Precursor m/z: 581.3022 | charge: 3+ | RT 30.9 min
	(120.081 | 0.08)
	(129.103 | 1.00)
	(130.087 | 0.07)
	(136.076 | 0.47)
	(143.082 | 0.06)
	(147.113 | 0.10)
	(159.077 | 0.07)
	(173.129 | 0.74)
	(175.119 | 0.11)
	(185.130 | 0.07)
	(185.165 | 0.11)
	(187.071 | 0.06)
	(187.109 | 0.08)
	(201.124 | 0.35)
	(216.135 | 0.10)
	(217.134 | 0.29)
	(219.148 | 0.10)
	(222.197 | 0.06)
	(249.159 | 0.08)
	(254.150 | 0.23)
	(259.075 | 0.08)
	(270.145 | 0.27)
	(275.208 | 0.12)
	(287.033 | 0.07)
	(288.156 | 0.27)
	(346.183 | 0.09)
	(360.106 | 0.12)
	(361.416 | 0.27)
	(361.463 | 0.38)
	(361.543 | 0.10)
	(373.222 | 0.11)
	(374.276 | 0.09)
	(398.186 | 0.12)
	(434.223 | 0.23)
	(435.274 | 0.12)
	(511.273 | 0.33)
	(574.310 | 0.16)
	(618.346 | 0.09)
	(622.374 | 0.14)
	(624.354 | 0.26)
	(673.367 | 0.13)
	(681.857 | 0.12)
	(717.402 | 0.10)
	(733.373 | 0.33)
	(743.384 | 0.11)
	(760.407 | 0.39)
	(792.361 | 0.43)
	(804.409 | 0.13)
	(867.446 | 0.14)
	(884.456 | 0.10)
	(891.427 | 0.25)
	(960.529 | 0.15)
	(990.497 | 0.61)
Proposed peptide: M[+15.9949]IHLLQDAADEDVKK
Estimated probability: 98%
Chemical formula: C74H124N20O26S
Error: +7.5 ppm
Intensity explained: 28%
From protein: UPF0652 protein (DDB_G0293552, Q54BM8)
Taxon: Dictyostelium discoideum
Measured neutral mass: 1740.885 Da
Residues whose order the peaks leave open: M1-H3, Q6-D7, E11-D12
Ions assigned: y1 +K = 147.113; y2 +K = 275.208; y3 +V = 374.276; y5 +ED = 618.346; y6 +D = 733.373; y7 +A = 804.409; b3 +M[+15.9949]IH = 398.186; b4 +L = 511.273; b5 +L = 624.354; b7 +QD = 867.446; b7 2+ = 434.223; y1-H2O = 129.103; y1-NH3 = 130.087

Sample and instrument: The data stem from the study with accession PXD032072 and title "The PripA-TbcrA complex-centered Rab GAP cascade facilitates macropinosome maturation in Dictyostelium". The biological source of the sample is Dictyostelium discoideum. Digest: trypsin. Mass spectrometer: Q Exactive. Fragmentation method: HCD.